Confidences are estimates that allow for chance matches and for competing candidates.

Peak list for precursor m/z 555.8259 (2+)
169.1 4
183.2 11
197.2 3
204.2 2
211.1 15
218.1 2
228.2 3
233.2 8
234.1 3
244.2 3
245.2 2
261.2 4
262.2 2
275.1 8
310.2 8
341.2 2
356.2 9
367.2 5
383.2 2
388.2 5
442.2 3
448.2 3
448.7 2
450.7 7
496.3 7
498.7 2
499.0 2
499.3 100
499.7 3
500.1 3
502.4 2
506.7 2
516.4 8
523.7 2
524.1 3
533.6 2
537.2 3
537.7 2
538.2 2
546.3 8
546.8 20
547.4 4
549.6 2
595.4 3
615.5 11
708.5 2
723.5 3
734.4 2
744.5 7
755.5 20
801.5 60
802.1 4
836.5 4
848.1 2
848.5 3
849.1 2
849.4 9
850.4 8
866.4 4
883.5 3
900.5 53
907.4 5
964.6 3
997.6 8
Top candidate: LPVGEVQIGAK
Posterior probability: 0.99
PTMs: none | Chemical formula: C50H87N13O15 | Precursor error: -6.5 ppm | Intensity explained: 69% | Bonds covered: 10 of 10
Peak annotations: y2 at 218.1, y3 at 275.1, y4 at 388.2, y5 at 516.4, y6 at 615.5, y7 at 744.5, y8 at 801.5, y9 at 900.5, y9²⁺ at 450.7, y10 at 997.6, y10²⁺ at 499.3, b2 at 211.1, b3 at 310.2, b4 at 367.2, b5 at 496.3, b6 at 595.4, b7 at 723.5, b8 at 836.5, b10 at 964.6, y9-NH3 at 883.5, a2 at 183.2, p-H2O²⁺ at 546.8

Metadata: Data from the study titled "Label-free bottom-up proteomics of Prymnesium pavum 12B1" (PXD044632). The sample was sourced from Prymnesium parvum. Conditions of this sample: strain: 12B1; material: lyophilized cell pellet; extract: tryptic peptides (urea/SDS lysate). Digested with trypsin. Spectra from Orbitrap Fusion, fragmentation method CID. Fragment tolerance: 0.5 m/z.